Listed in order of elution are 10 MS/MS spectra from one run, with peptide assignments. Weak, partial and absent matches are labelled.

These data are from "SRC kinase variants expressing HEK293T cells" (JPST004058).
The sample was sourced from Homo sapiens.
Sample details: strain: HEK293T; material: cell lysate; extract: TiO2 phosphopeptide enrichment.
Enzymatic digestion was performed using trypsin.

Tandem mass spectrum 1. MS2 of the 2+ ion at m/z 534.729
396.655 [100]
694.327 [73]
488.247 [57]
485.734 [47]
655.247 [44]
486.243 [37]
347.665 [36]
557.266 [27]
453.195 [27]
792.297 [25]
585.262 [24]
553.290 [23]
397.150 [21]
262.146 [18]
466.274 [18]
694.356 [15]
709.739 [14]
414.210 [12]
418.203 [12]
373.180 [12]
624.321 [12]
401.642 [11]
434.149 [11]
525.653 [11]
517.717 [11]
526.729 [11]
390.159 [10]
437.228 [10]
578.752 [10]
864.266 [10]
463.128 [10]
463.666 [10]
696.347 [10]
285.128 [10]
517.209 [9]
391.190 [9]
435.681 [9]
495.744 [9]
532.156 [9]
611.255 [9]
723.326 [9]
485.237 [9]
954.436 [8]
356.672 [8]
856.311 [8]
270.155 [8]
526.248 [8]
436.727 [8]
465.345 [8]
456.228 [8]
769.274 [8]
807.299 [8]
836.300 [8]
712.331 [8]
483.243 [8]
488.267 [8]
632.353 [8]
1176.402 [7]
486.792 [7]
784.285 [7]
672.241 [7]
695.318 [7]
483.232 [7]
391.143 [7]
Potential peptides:
- YLHS(+79.97)PESR (confident)
Assignments:
  262.146 y2+
  391.190 y3+
  488.247 y4+
  655.247 y5+
  792.297 y6+
  396.655 y6++
  453.195 y7++
  414.210 b3+
  807.299 b6+
  373.180 y3-H2O+
  557.266 y5-H3PO4+
  694.327 y6-H3PO4+
  347.665 y6-H3PO4++
  483.232 b4-H3PO4+
  485.734 precursor-H3PO4++

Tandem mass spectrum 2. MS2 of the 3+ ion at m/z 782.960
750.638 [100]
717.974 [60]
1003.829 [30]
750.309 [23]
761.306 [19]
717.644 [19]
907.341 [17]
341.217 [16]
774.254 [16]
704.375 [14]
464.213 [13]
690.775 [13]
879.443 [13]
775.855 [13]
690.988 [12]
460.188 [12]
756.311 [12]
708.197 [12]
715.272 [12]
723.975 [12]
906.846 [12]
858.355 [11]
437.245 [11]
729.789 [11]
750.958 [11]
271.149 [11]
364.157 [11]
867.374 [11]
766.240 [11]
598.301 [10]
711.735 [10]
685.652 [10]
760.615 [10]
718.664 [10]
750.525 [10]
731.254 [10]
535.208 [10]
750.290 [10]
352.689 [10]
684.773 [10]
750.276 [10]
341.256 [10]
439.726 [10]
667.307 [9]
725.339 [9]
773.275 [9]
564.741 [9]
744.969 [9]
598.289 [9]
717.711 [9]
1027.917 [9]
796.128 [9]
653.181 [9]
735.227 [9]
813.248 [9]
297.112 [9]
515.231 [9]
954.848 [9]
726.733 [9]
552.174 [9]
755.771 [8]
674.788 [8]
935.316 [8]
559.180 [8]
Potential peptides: not identified

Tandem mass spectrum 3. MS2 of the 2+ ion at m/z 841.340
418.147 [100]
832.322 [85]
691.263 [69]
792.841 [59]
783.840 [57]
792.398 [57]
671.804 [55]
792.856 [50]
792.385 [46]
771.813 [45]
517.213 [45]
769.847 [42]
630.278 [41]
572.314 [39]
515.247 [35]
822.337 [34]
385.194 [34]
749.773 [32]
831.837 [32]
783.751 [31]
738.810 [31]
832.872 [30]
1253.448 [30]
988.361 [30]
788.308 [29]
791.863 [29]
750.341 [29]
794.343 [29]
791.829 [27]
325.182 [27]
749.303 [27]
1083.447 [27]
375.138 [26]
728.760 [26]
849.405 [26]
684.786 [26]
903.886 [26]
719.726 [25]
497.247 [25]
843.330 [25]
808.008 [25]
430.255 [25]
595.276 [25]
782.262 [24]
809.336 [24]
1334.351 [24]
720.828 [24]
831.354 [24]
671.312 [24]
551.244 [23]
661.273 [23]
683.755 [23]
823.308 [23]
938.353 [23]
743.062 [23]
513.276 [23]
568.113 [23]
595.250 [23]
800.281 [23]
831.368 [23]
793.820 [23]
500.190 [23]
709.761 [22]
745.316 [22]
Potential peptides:
- ALDQSDNDM(+15.99)SAVY(+79.97)R with an M+1 precursor (confident)
Assignments:
  418.147 y2+
  517.213 y3+
  822.337 y6+
  1253.448 y10+
  691.263 y11++
  515.247 b5+
  630.278 b6+
  500.190 y3-NH3+
  988.361 b9-H2O+
  791.829 precursor-H3PO4++
  831.837 precursor-H2O++
  832.322 precursor-NH3++

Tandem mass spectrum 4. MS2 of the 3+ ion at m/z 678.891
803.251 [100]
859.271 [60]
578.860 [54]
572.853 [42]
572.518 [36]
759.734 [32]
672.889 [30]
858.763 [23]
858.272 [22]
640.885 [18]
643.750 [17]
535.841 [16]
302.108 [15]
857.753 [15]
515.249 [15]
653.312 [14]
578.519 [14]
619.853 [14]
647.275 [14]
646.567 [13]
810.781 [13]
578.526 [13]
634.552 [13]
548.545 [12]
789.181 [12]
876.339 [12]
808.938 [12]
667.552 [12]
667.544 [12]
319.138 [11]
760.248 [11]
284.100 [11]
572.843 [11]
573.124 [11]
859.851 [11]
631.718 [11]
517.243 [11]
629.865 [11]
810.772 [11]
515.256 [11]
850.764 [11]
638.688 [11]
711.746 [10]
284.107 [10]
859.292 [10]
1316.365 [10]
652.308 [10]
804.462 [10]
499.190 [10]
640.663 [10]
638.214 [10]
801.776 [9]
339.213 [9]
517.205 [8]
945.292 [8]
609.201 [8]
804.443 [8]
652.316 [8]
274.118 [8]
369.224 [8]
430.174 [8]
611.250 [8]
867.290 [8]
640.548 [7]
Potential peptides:
- DWQSY(+79.97)Y(+79.97)Y(+79.97)HHPQDR (confident)
Assignments:
  515.256 y4+
  652.316 y5+
  638.214 y8++
  759.734 y9++
  803.251 y10++
  535.841 y10+++
  867.290 y11++
  578.526 y11+++
  640.548 y12+++
  302.108 b2+
  430.174 b3+
  517.205 b4+
  760.248 b5+
  858.272 y11-H2O++
  858.763 y11-NH3++
  284.100 b2-H2O+
  499.190 b4-H2O+
  274.118 a2+
  672.889 precursor-H2O+++

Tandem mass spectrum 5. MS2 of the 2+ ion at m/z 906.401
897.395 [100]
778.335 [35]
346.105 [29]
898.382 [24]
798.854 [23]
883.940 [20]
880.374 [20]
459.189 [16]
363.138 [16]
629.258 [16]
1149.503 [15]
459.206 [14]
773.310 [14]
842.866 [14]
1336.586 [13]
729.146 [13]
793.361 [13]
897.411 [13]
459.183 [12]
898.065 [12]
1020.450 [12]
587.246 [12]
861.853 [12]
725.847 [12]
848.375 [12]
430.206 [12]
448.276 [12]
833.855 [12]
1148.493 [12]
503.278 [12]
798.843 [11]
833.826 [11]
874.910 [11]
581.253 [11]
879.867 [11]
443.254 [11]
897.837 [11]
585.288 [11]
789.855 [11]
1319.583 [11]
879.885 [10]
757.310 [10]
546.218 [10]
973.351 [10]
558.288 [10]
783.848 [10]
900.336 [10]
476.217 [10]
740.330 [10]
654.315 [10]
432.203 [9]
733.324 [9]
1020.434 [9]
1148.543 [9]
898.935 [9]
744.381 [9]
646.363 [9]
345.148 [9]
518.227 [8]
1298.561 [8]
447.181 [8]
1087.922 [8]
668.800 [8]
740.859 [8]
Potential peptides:
- QSM(+15.99)ISTQNQY(+79.97)STLSK (leaning)
- QSM(+15.99)ISTQNQYS(+79.97)TLSK (doubtful)
The site of the modification is ambiguous.
Assignments, assuming the first:
  448.276 y4+
  778.335 y6+
  1020.434 y8+
  1148.493 y9+
  1336.586 y11+
  668.800 y11++
  798.854 y13++
  363.138 b3+
  476.217 b4+
  789.855 y13-H2O++
  833.855 y14-NH3++
  346.105 b3-NH3+
  459.189 b4-NH3+
  546.218 b5-NH3+
  897.395 precursor-H2O++
  1149.503 y9+ isotope

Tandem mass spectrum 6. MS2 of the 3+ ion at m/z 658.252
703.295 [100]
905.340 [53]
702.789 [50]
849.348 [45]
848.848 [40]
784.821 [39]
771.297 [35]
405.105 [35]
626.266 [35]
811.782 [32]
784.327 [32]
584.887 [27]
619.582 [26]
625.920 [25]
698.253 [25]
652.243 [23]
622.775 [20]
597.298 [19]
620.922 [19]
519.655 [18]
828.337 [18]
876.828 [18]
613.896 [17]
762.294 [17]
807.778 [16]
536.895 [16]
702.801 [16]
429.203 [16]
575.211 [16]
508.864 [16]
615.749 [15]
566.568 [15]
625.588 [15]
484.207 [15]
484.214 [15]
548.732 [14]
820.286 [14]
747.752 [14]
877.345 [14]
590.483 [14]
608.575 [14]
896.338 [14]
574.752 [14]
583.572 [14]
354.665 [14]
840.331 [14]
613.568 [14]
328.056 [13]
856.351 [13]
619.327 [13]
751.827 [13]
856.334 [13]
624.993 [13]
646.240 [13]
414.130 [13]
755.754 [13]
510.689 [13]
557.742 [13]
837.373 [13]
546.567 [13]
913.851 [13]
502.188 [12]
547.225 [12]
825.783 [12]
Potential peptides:
- DC(+57.02)EYC(+57.02)QY(+79.97)HVQAQYK with an M+1 precursor (tentative)
Assignments:
  622.775 y9++
  702.789 y10++
  784.327 y11++
  848.848 y12++
  405.105 b3+
  840.331 y12-NH3++
  652.243 precursor-NH3+++
  703.295 y10++ isotope
  849.348 y12++ isotope

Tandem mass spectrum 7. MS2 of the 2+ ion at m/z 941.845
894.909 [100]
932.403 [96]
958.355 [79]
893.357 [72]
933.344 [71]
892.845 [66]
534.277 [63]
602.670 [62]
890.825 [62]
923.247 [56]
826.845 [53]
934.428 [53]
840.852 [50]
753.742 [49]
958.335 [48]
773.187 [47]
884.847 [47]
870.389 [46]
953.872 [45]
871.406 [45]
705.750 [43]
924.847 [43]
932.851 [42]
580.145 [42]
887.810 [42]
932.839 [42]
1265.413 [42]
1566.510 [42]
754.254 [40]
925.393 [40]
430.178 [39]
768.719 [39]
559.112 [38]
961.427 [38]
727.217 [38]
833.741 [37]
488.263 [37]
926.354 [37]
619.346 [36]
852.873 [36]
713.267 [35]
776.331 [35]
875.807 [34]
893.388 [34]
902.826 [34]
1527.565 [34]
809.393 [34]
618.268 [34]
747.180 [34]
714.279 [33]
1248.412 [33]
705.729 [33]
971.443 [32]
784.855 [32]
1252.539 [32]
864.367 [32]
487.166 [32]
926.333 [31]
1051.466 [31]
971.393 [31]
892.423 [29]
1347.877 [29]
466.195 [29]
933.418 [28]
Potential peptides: no peptide assigned

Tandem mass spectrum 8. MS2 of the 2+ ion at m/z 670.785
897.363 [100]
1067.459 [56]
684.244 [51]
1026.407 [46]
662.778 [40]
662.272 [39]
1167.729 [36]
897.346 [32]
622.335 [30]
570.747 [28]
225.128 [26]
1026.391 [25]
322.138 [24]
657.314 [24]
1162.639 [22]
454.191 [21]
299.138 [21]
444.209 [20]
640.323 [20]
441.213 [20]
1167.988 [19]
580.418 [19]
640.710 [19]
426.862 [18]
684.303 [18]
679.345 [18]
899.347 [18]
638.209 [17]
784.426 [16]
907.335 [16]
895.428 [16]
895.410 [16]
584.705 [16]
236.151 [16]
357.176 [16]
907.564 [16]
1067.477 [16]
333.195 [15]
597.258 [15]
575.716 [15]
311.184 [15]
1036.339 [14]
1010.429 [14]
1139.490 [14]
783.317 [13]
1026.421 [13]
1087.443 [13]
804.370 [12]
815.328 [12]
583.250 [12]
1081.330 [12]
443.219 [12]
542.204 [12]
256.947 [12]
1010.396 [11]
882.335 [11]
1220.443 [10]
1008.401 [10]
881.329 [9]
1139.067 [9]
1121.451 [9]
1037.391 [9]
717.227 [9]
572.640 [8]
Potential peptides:
- NSLENVY(+79.97)MYK (fairly confident)
- NSLENVYMY(+79.97)K (doubtful)
The site of the modification is ambiguous.
Assignments, assuming the first:
  441.213 y3+
  684.244 y4+
  783.317 y5+
  897.363 y6+
  1026.407 y7+
  1139.490 y8+
  444.209 b4+
  657.314 b6+
  1008.401 y7-H2O+
  882.335 b7-H2O+
  662.272 precursor-NH3++
  357.176 LEN internal
  662.778 precursor-NH3++ isotope

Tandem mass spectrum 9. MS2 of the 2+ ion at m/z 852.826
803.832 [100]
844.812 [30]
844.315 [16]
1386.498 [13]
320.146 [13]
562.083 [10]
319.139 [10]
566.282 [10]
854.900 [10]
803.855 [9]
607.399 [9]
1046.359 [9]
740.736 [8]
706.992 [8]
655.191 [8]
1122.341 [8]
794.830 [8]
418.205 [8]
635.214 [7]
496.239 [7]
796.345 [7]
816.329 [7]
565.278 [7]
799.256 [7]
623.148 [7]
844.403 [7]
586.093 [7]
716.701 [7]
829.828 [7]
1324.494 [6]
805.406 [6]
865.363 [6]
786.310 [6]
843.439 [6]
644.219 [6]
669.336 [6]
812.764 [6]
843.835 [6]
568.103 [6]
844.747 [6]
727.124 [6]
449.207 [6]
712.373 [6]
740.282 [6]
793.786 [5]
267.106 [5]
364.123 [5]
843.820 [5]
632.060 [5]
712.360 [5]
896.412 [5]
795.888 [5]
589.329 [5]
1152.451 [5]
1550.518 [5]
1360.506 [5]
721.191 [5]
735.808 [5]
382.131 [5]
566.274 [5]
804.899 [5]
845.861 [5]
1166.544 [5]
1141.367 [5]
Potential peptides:
- HEDGDS(+79.97)NGTFFVYH (tentative)
- HEDGDSNGT(+79.97)FFVYH (doubtful)
The site of the modification is ambiguous.
Assignments, assuming the first:
  319.139 y2+
  418.205 y3+
  565.278 y4+
  267.106 b2+
  382.131 b3+
  721.191 b6+
  644.219 b11++
  1386.498 b12+
  1550.518 y13-NH3+
  364.123 b3-H2O+
  1122.341 b10-H2O+
  635.214 b11-H2O++
  803.832 precursor-H3PO4++
  843.820 precursor-H2O++
  844.315 precursor-NH3++
  844.812 precursor-NH3++ isotope

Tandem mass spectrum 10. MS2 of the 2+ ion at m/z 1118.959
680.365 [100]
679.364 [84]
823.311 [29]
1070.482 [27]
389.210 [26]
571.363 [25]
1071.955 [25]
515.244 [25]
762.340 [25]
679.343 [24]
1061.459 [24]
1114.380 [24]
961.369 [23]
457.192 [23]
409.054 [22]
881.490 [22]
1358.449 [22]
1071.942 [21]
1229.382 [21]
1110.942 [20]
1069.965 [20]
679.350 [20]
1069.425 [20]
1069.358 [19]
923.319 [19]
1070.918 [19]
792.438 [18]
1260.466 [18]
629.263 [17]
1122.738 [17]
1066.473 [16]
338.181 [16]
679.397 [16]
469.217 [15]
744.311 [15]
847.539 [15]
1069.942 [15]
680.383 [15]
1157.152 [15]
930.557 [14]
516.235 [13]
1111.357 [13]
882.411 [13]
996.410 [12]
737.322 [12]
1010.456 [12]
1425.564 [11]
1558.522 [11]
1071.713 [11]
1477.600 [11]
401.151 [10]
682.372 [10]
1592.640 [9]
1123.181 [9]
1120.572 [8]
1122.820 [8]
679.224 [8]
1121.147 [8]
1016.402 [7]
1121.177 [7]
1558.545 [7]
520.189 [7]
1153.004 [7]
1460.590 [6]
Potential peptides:
- MNTAVEDASDDES(+79.97)IPIMYR (tentative)
- MNTAVEDAS(+79.97)DDESIPIMYR (doubtful)
The site of the modification is ambiguous.
Assignments, assuming the first:
  338.181 y2+
  469.217 y3+
  679.364 y5+
  792.438 y6+
  996.410 y17++
  1558.545 b14+
  1070.482 y8-H2O+
  401.151 b4-NH3+
  629.263 b6-NH3+
  1016.402 b10-H2O+
  1260.466 b12-H2O+
  1460.590 b14-H3PO4+
  1069.965 precursor-H3PO4++